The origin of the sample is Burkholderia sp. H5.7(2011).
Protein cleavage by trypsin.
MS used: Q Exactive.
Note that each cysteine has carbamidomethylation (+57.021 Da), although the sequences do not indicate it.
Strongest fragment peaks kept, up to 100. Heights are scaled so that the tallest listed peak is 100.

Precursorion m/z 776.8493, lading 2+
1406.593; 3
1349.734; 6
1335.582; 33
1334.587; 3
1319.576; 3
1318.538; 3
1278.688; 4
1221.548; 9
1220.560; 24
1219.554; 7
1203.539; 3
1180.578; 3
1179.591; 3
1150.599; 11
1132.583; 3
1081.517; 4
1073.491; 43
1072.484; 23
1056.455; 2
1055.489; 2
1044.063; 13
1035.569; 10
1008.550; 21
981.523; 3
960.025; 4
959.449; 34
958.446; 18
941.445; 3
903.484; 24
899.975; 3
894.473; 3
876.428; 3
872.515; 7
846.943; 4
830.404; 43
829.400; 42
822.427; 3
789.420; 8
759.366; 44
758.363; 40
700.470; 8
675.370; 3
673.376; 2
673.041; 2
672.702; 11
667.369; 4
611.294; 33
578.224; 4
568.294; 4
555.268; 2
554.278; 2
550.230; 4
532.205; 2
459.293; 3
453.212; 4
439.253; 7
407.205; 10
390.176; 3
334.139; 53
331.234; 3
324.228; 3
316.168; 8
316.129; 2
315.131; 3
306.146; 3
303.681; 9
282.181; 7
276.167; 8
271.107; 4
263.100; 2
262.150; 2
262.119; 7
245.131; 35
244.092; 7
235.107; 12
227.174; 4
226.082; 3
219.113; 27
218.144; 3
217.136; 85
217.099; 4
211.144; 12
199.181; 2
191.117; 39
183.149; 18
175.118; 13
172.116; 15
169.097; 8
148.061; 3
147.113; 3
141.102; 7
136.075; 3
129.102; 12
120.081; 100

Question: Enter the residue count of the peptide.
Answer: Peptide length = 13 residues.

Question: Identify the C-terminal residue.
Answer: Residue: arginine (R).

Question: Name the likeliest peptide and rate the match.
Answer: FADFNEAFGFMTR
Probability: 99%

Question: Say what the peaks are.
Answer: 175.12: y_1; 276.17: y_2; 407.21: y_3; 554.28: y_4; 611.29: y_5; 758.36: y_6; 829.40: y_7; 958.45: y_8; 1072.48: y_9; 1219.55: y_10; 1334.59: y_11; 219.11: b_2; 334.14: b_3; 390.18: y_3-17; 316.13: b_3-18; 578.22: b_5-17; 191.12: a_2; 306.15: a_3; 315.13: internal-NEA; 120.08: Imm-F; 830.40: y_7 M+1

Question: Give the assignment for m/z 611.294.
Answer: Peak at m/z 611.294, assigned y_5: the last 5 residues (GFMTR), charge 1+.

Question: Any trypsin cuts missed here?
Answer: It has none.